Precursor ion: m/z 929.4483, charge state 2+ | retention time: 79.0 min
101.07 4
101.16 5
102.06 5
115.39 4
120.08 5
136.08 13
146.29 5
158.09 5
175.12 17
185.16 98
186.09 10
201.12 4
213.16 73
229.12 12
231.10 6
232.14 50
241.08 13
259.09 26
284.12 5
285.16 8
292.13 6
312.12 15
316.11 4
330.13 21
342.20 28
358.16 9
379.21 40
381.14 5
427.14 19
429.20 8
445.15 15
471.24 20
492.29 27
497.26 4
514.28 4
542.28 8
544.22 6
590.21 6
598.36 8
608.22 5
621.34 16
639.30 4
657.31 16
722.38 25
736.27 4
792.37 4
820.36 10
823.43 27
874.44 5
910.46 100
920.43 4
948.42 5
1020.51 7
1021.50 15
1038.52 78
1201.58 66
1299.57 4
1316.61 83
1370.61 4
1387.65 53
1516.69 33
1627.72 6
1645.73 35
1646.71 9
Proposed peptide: LVEEADYQSTTELFGR 99%
PTMs: none; Elemental formula: C81H124N20O30; Theoretical neutral mass: 1856.8792 Da; Intensity explained: 91%; Bonds covered: 14 of 15
Fragment annotation: {"y(8)": 910.46, "a(2)": 185.16, "y(11)": 1316.61, "y(9)": 1038.52, "b(2)": 213.16, "y(10)": 1201.58, "y(12)": 1387.65, "y(2)": 232.14, "y(3)": 379.21, "y(14)": 1645.73, "y(13)": 1516.69, "b(3)": 342.20, "y(7)": 823.43, "y(4)": 492.29, "internal EE": 259.09, "y(6)": 722.38, "internal EEA": 330.13, "b(4)": 471.24, "y(1)": 175.12, "b(6)": 657.31, "y(5)": 621.34, "internal EEA-18": 312.12, "internal EEAD": 445.15, "y(9)-17": 1021.50, "imm(Y)": 136.08, "internal EE-18": 241.08, "internal VE": 229.12, "b(7)": 820.36, "internal VEE": 358.16, "b(5)": 542.28, "internal VEEA": 429.20, "y(9)-18": 1020.51, "y(14)-18": 1627.72, "internal YQ": 292.13, "internal TE": 231.10, "imm(F)": 120.08, "y(1)-17": 158.09, "b(8)": 948.42, "imm(E)": 102.06, "internal VE-28": 201.12, "internal EAD": 316.11, "b(6)-18": 639.30, "y(11)-17": 1299.57, "y(12)-17": 1370.61, "imm(Q)": 101.07, "a(7)": 792.37, "a(5)": 514.28}

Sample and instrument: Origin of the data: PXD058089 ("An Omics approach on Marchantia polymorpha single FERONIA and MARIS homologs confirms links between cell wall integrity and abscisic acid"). The sample was prepared from Marchantia polymorpha. Sample conditions: run type: fraction series; material: thallus with rhizoids; pooled conditions: Tak-1, Tak-2, Mpfer-1, Mpmri-1; extract: strong cation exchange fractionation; fraction: SCX fraction 6. Proteins were subjected to digestion with trypsin. MS2 spectra: HCD, acquired on Q Exactive Plus.